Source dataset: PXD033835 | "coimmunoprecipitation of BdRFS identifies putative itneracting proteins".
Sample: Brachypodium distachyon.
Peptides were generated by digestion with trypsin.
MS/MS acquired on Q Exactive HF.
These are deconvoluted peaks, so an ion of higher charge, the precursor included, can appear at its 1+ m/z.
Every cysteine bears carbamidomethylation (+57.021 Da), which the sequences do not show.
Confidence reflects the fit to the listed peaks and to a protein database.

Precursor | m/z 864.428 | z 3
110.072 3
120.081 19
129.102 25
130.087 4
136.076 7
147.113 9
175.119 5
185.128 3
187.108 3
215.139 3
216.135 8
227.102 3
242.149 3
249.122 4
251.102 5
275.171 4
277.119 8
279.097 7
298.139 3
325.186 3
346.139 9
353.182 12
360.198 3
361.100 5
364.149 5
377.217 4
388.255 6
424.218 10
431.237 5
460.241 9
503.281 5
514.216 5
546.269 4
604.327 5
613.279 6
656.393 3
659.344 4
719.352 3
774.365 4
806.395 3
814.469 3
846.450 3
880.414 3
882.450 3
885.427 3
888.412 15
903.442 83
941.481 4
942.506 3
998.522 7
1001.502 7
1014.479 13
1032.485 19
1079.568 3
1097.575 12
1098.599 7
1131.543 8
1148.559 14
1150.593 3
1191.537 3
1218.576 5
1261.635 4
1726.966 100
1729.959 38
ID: SKPETGEVIGVFESVQ(+0.98)PSDTDLGAK
Chance of being right: 99%
Close rivals: none close
Modifications: deamidation on Q16 | Elemental formula: C112H179N27O43 | Calculated monoisotopic mass: 2590.2650 Da | Share of listed intensity explained: 48% | Backbone bonds with an ion: 16 of 24 | From protein: 33 kDa subunit of oxygen evolving system of photosystem II (LOC100827507, I1H3F3) | Location: 288-312 | Species: Brachypodium distachyon | Residues the ladder does not order: S1-K2, P3-V8, F12-E13, G23-A24
Fragment matches:
| m/z | ion |
|---|---|
| 120.081 | immonium F |
| 129.102 | y1-H2O |
| 130.087 | y1-NH3 |
| 147.113 | y1 |
| 216.135 | b2 |
| 242.149 | LGA internal |
| 275.171 | y3 |
| 346.139 | FES-H2O internal |
| 364.149 | FES internal |
| 388.255 | y4 |
| 424.218 | b4-H2O |
| 503.281 | y5 |
| 514.216 | PETGE internal |
| 604.327 | y6 |
| 613.279 | PETGEV internal |
| 719.352 | y7 |
| 806.395 | y8 |
| 882.450 | y17++ |
| 885.427 | y9-H2O |
| 903.442 | y9 |
| 941.481 | b9 |
| 998.522 | b10 |
| 1014.479 | y10-H2O |
| 1032.485 | y10 |
| 1079.568 | b11-H2O |
| 1097.575 | b11 |
| 1131.543 | y11 |
| 1218.576 | y12 |